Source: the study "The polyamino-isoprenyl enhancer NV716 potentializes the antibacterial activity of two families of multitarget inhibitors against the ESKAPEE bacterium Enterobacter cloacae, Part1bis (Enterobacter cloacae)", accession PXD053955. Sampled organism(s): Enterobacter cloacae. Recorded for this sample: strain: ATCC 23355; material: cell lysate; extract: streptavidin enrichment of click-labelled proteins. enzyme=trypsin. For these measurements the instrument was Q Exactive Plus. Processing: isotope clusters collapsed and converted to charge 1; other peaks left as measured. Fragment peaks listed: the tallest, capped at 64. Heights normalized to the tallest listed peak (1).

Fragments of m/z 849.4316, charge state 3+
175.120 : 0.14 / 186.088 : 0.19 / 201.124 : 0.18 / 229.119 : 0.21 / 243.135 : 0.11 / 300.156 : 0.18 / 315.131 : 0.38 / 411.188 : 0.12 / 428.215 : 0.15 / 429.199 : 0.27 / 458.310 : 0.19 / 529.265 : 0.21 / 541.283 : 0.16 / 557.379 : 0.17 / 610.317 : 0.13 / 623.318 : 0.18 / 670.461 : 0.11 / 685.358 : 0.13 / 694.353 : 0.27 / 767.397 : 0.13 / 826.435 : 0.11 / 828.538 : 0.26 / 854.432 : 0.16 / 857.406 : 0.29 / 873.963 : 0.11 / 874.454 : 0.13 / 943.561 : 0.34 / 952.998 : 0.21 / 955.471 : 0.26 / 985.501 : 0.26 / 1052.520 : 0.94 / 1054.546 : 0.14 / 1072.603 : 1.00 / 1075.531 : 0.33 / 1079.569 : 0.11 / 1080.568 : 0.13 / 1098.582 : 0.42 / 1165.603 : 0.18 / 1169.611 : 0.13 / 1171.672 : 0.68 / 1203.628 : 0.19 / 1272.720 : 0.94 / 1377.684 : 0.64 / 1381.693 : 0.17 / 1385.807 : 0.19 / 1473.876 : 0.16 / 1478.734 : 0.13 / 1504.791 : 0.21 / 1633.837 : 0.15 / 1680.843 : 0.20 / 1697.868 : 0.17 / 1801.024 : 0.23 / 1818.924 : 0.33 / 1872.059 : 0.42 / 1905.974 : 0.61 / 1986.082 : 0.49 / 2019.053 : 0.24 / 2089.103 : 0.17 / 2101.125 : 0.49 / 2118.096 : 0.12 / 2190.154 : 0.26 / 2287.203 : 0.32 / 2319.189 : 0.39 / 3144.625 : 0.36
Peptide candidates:
1. VEAEVISPDKTPDLPNFAETFAR, probability 99%
PTMs: none
Formula: C114H176N28O38
Monoisotopic mass: 2545.2700 Da
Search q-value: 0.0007
Measured neutral mass: 2545.273 Da
Order taken from the database: V1-E2, V5-S7, P8-K10, P12-D13, N16-F17, E19-A22
Peaks accounted for:
y1 175.120
a2 201.124
b2 229.119
b3 300.156
b4-H2O 411.188
int. SPDK 428.215
b4 429.199
y5 623.318
y6 694.353
y8 955.471
y9 1052.520
y10 1165.603
b11 1169.611
y12 1377.684
b13 1381.693
y13 1478.734
y16 1818.924
b18-H2O 1905.974
y19 2118.096